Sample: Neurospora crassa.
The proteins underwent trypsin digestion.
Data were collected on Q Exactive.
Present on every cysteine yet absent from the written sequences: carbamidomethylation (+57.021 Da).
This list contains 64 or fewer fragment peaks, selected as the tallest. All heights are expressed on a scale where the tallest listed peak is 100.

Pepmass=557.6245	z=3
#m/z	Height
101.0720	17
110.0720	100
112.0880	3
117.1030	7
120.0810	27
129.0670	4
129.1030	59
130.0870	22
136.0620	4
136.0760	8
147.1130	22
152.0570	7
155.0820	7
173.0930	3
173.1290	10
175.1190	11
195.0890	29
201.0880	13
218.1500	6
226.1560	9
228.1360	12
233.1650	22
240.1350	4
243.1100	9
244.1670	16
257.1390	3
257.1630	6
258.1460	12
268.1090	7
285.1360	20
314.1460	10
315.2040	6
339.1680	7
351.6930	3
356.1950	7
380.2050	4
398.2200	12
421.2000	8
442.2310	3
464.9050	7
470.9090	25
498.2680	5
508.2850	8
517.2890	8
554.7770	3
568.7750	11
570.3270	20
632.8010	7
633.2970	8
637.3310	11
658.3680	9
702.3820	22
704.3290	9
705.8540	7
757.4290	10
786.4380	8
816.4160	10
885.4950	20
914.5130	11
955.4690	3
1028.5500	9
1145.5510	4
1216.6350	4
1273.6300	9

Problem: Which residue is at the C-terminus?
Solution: It is lysine (K).

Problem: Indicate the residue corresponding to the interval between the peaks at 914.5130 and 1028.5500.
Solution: Between the peaks lies a gap of 114.0370, matching asparagine (N), for which the residue mass is 114.0429.

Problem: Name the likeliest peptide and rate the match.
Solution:
1) IFHGSTNSTRPPTQK (firm, 99%)

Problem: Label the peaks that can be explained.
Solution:
H immonium: 110.0720
y1-H2O+: 129.1030
F immonium: 120.0810
y13+++: 470.9090
y1+: 147.1130
y1-NH3+: 130.0870
a2+: 233.1650
y5+: 570.3270
Q immonium: 101.0720
b3+: 398.2200
y2-NH3+: 258.1460
y4-H2O++: 228.1360
y8+: 914.5130
y12++: 637.3310
y9+: 1028.5500
y13++: 705.8540
y2-H2O+: 257.1630
b3-H2O+: 380.2050
y11+: 1216.6350
R-NH3 immonium: 112.0880